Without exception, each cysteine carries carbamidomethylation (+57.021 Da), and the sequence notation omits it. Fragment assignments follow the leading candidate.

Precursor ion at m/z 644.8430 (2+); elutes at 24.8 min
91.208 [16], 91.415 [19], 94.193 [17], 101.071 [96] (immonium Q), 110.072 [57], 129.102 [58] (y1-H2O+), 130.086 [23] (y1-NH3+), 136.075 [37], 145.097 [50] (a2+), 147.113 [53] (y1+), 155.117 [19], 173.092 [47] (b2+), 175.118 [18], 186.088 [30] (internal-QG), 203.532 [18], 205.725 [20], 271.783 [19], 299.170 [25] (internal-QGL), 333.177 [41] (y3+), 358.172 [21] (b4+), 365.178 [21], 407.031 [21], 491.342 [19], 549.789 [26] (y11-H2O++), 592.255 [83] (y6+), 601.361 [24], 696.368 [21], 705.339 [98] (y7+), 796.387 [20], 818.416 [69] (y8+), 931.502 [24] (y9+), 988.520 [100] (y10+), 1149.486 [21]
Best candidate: TAQGLILGSDGEK 99%
Modified residues: none | Molecular formula: C54H93N15O21 | Theoretical neutral mass: 1287.6670 Da | Precursor mass error: +3.4 ppm | Backbone bonds with an ion: 8 of 12 | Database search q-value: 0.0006 | Protein match: Leucine--tRNA ligase (leuS, E6MFM6)

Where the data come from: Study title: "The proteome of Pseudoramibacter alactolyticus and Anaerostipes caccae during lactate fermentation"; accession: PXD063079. Species listed for the study: Anaerostipes caccae and Pseudoramibacter alactolyticus. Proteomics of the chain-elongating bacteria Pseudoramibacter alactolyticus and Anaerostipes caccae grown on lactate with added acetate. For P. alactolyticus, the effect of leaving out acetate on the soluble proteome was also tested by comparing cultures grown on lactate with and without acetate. Conditions of this sample: material: cells; time: mid-exponential phase. Digestion: trypsin. Recorded with HCD fragmentation (instrument: Q Exactive).